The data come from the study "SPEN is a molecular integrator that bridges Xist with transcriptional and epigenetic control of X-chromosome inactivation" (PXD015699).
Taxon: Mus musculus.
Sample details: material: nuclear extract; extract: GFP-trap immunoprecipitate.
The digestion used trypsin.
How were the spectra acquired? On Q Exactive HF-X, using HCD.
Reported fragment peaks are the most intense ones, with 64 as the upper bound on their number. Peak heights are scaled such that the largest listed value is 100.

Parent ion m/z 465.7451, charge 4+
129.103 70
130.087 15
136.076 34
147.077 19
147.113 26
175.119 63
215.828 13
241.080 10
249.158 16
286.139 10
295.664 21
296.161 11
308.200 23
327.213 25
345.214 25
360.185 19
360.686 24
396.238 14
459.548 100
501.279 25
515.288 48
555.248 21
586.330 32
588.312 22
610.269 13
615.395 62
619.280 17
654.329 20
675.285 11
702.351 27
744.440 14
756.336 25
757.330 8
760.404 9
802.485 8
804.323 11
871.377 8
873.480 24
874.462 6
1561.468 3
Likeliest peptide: RGISSSNEGVEEPSKKR (almost certain, 99%)
Molecular formula: C75H130N26O29
Precursor mass error: +0.9 ppm
Explained intensity: 38%
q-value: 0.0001
Protein match: CDKN2A-interacting protein (Cdkn2aip, Q8BI72)
Location: 121-137
Neutral mass: 1858.951 Da
Stretches of unproven order: R1-I3, G9-V10, P13-K16
Fragment annotation:
129.103 70 unknown
130.087 15 unknown
136.076 34 unknown
147.077 19 unknown
147.113 26 unknown
175.119 63 y1
215.828 13 unknown
241.080 10 unknown
249.158 16 unknown
286.139 10 EGV internal
295.664 21 unknown
296.161 11 unknown
308.200 23 y5²⁺
327.213 25 b3
345.214 25 unknown
360.185 19 unknown
360.686 24 unknown
396.238 14 b4-H2O
459.548 100 unknown
501.279 25 b5
515.288 48 y9²⁺
555.248 21 unknown
586.330 32 unknown
588.312 22 b6
610.269 13 unknown
615.395 62 y5
619.280 17 unknown
654.329 20 unknown
675.285 11 unknown
702.351 27 b7
744.440 14 y6
756.336 25 unknown
757.330 8 unknown
760.404 9 unknown
802.485 8 unknown
804.323 11 unknown
871.377 8 unknown
873.480 24 y7
874.462 6 unknown
1561.468 3 unknown